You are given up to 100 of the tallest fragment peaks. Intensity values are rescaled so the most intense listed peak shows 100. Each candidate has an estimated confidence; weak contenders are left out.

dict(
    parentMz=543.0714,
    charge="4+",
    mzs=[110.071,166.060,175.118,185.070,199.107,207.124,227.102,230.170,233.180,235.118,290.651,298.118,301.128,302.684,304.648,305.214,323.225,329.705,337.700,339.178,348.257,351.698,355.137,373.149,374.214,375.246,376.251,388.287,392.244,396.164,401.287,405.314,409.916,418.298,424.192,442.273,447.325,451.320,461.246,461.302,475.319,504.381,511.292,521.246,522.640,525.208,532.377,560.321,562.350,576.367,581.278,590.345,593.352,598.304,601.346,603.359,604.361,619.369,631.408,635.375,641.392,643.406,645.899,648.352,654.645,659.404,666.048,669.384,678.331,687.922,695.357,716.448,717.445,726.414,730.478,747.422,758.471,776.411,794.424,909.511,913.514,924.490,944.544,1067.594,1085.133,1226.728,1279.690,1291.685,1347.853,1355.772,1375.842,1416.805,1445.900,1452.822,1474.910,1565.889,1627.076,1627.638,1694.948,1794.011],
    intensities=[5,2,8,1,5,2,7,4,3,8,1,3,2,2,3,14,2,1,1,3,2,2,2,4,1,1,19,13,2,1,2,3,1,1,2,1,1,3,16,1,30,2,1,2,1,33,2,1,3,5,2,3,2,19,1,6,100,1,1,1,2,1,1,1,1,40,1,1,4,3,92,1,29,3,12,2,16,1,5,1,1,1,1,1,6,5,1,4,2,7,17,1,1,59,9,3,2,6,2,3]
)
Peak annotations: y1 +R (175.118), y3 +QA (374.214), y4 +S (461.246), y5 +H (598.304), y6 +P (695.357), y7 +V (794.424), y8 +K(tmtpro) (1226.728), y9 +E (1355.772), y10 +P (1452.822), y11+++ +I (522.640), y12 +E (1694.948), y13 +V (1794.011), b1 +(tmtpro)-A (376.251), b2 +V (475.319), b3 +E (604.361), b4 +I (717.445), b7 +PEK(tmtpro) (1375.842), b8 +V (1474.910), y5-NH3 (581.278), y5-H2O++ (290.651), y6-NH3 (678.331), y6-H2O++ (339.178), y7-H2O (776.411), y9-H2O++ (669.384), a1 (348.257), a2 (447.325), a3 (576.367), a7 (1347.853), prec++ (1085.133), PE-CO internal (199.107), PH-CO internal (207.124), PE internal (227.102), PH internal (235.118), HSQA internal (424.192), K(tmtpro)V-CO internal (504.381), PHSQA internal (521.246), K(tmtpro)V internal (532.377), EK(tmtpro) internal (562.350), PEK(tmtpro)-H2O internal (641.392), PEK(tmtpro) internal (659.404), PEK(tmtpro)V internal (758.471), immonium H (110.071), whole tag (305.214)
Peptide: (tmtpro)-AVEIPEK(tmtpro)VPHSQAR (prob. 99%)
Modifications: a TMTpro tag on the N-terminus and a TMTpro tag on K7
Elemental formula: C84[13C]14H163N23[15N]4O27
Calculated monoisotopic mass: 2168.2563 Da
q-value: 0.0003
From protein: sn-1-specific diacylglycerol lipase ABHD11 (Abhd11, Q8K4F5)
Residues: 178-191
Protein's organism: Mus musculus
Order not fixed by the main ion series: Q12-A13

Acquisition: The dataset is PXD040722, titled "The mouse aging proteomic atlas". The material is from Mus musculus. Proteolysis was carried out with trypsin. Instrument = Orbitrap Fusion Lumos.